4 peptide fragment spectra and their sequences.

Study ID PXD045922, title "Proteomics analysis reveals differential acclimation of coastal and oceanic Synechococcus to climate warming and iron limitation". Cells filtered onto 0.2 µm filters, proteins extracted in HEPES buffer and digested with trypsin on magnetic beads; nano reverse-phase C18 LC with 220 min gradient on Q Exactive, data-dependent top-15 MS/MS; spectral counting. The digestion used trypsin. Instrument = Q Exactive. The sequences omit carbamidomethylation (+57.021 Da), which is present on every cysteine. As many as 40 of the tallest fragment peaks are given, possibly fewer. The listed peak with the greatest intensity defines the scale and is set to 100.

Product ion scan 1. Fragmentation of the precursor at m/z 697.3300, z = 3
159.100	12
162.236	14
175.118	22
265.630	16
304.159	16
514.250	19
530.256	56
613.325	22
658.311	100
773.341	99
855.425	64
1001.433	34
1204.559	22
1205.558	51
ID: KGQAEVQNYADIDGAPEER [90%]
Precursor error: -1.5 ppm
Intensity explained: 76%
Stretches of unproven order: K1-V6, Q7-N8, Y9-D11, G14-A15, P16-E17
Interpreted peaks:
175.12	y1
304.16	y2
530.26	y4
265.63	y4++
658.31	y6
773.34	y7
613.33	b6
855.43	b8
1204.56	b11

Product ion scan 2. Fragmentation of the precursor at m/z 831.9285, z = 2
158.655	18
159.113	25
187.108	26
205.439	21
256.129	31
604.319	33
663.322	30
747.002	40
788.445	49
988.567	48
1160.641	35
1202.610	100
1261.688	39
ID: AGDGTTTATVLAQAMVR [90%]
Precursor error: +1.1 ppm
Intensity explained: 41%
Stretches of unproven order: A1-T5, T7-A8, T9-V10, L11-A12, Q13-R17
Interpreted peaks:
604.32	y5
788.45	y7
988.57	y9
1160.64	y11
1261.69	y12

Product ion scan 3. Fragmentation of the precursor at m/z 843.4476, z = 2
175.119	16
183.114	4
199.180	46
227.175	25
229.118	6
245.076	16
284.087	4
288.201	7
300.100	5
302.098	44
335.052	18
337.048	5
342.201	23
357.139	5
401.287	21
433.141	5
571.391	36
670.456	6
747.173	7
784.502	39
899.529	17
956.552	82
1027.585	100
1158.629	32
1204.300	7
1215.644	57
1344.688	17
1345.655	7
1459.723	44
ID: LLDEGMAGDNVGLLLR [99%]
Precursor error: -0.7 ppm
Intensity explained: 91%
Stretches of unproven order: G12-L13
Interpreted peaks:
175.12	y1
288.20	y2
401.29	y3
571.39	y5
670.46	y6
784.50	y7
899.53	y8
956.55	y9
1027.59	y10
1158.63	y11
1215.64	y12
1344.69	y13
1459.72	y14
227.18	b2
342.20	b3
199.18	a2
229.12	internal-LD
245.08	internal-DE
284.09	internal-DEG-H2O
302.10	internal-DEG

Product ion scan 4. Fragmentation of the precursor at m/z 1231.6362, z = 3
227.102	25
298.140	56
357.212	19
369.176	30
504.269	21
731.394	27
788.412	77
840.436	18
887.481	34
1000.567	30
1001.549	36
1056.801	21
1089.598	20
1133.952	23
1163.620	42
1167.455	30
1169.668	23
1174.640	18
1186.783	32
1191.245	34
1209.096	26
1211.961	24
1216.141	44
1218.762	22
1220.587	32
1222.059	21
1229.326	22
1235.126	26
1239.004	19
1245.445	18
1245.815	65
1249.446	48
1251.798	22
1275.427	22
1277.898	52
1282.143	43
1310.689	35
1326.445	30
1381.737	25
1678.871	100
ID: LEETIAGFNQILAGELDSLPEAAFYLVGNIEEVK [90%]
Precursor error: -0.1 ppm
Intensity explained: 38%
Stretches of unproven order: L1-L19, P20-A22, N29-I30, E31-K34
Interpreted peaks:
504.27	y4
731.39	y6
788.41	y7
887.48	y8
1000.57	y9
1163.62	y10
1310.69	y11
1381.74	y12
1678.87	y15
357.21	y3-H2O
298.14	internal-PEA
369.18	internal-PEAA